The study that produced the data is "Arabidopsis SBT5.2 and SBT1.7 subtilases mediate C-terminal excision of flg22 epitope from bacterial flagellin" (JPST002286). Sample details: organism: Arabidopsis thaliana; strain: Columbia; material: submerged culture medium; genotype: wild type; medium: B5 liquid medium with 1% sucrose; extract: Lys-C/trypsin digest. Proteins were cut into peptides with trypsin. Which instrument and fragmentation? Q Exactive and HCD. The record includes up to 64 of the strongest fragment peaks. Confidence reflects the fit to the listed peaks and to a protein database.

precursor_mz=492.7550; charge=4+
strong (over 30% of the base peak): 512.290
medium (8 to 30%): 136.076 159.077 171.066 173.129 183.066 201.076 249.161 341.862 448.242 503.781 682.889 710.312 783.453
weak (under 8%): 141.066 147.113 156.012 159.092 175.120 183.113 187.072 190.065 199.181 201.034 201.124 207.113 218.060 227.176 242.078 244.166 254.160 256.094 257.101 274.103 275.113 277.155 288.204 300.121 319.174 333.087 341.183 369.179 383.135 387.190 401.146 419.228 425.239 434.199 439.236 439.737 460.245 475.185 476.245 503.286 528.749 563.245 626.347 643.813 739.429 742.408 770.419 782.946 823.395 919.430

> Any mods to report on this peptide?
Yes. On the peptide: carbamidomethylation on C2.

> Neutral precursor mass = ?
The expression (m/z − 1.00728) × 4 evaluates to 1966.991 Da.

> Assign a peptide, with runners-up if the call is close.
GC(+57.02)DASLLIDPRPGRPSEK (99%)

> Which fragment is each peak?
512.290	y_9++
682.889	y_12++
341.862	y_9+++
783.453	y_14++ M+1
503.781	y_9-NH3++
218.060	b_2
782.946	y_14++
739.429	y_13++
256.094	DAS-H2O internal
770.419	y_7
626.347	y_11++
274.103	DAS internal
333.087	b_3
190.065	a_2
503.286	y_9-H2O++
147.113	y_1
387.190	DASL internal
460.245	y_4
Likely also present: YLFEDGSR/2 at m/z 493.73, with y_1 175.120, b_2 277.155, y_3 319.174, y_4 434.199, y_5 563.245, y_6 710.312, y_7 823.395